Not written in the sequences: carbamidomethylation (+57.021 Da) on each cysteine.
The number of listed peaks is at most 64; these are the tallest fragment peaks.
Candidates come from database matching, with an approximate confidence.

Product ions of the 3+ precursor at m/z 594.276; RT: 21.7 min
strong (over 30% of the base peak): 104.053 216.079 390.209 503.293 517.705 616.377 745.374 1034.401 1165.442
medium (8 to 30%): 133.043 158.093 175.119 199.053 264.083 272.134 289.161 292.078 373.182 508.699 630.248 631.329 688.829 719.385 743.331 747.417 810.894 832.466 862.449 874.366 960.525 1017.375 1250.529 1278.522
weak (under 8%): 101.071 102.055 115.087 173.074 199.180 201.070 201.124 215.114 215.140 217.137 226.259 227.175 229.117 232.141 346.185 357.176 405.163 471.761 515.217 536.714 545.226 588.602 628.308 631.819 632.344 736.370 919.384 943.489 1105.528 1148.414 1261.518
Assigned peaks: 175.119 (y1) | 232.141 (y2) | 289.161 (y3) | 390.209 (y4) | 503.293 (y5) | 616.377 (y6) | 747.417 (y7) | 862.449 (y8) | 1105.528 (y10) | 688.829 (y12^2) | 745.374 (y13^2) | 810.894 (y14^2) | 292.078 (b2) | 405.163 (b3) | 1034.401 (b8) | 517.705 (b8^2) | 1165.442 (b9) | 1278.522 (b10) | 158.093 (y1-17) | 215.114 (y2-17) | 272.134 (y3-17) | 373.182 (y4-17) | 736.370 (y13-18^2) | 1017.375 (b8-17) | 508.699 (b8-18^2) | 1148.414 (b9-17) | 133.043 (a1) | 264.083 (a2) | 1250.529 (a10) | 588.602 (p-17^3) | 199.180 (int(LI-28)) | 215.140 (int(IT)) | 227.175 (int(LI)) | 515.217 (int(DRNE)) | 102.055 (imm(E)) | 104.053 (imm(M))
Possible peptides:
1) CMLDRNEDMLITGGR 99%
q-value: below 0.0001; Neutral mass: 1779.806 Da
Probably co-isolated: VEQLSNMIVR, charge 2, m/z 594.82; its peaks: 229.117 (b2) | 357.176 (b3) | 719.385 (y6) | 832.466 (y7) | 960.525 (y8)

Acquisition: The protease used was trypsin. Mass spectrometer used: Orbitrap Exploris 480.